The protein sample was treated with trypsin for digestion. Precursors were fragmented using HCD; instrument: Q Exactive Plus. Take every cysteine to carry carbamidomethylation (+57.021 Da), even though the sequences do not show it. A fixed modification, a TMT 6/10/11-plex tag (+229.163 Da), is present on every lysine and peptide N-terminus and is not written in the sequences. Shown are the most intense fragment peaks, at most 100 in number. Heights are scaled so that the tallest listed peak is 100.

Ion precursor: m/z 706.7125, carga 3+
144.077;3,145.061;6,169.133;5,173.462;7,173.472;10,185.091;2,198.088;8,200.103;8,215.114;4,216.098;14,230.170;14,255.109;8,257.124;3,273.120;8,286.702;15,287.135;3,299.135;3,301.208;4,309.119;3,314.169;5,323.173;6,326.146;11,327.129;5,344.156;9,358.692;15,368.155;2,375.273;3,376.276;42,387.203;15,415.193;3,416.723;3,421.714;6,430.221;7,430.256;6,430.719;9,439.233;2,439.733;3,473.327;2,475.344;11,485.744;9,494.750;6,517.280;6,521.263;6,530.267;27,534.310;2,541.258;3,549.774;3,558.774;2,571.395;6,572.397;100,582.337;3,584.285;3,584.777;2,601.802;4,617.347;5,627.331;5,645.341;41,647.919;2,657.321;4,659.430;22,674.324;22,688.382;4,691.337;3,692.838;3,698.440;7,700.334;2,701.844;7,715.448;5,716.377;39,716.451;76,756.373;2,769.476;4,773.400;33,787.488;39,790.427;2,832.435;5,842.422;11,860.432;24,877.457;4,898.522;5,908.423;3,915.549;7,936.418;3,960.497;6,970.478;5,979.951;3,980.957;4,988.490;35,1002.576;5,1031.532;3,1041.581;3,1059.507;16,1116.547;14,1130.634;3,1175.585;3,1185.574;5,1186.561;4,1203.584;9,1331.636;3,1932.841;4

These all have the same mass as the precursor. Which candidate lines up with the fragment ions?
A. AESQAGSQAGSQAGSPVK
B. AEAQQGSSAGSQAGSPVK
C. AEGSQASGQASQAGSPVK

A (AESQAGSQAGSQAGSPVK). The b and y ion matches total 20 for A, 17 for B and 16 for C.

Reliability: almost certain
What each peak is: 145.061 internal-GS | 185.091 internal-SP | 198.088 internal-SQ-H2O | 200.103 internal-QA | 216.098 internal-SQ | 230.170 cleaved tag | 255.109 internal-GSQ-H2O | 257.124 internal-QAG | 273.120 internal-GSQ | 286.702 y3²⁺ | 287.135 internal-SQA | 301.208 b1 | 344.156 internal-SQAG | 376.276 y1 | 475.344 y2 | 517.280 b3 | 572.397 y3 | 617.347 a4 | 627.331 b4-H2O | 645.341 b4 | 659.430 y4 | 688.382 a5 | 698.440 y5-H2O | 716.377 b5 | 716.451 y5 | 756.373 b6-NH3 | 769.476 y6-H2O | 773.400 b6 | 787.488 y6 | 832.435 a7 | 842.422 b7-H2O | 860.432 b7 | 898.522 y7-NH3 | 915.549 y7 | 960.497 a8 | 970.478 b8-H2O | 988.490 b8 | 1002.576 y8 | 1041.581 y9-H2O | 1116.547 b10 | 1130.634 y10 | 1175.585 a11 | 1185.574 b11-H2O | 1186.561 b11-NH3 | 1203.584 b11 | 1331.636 b12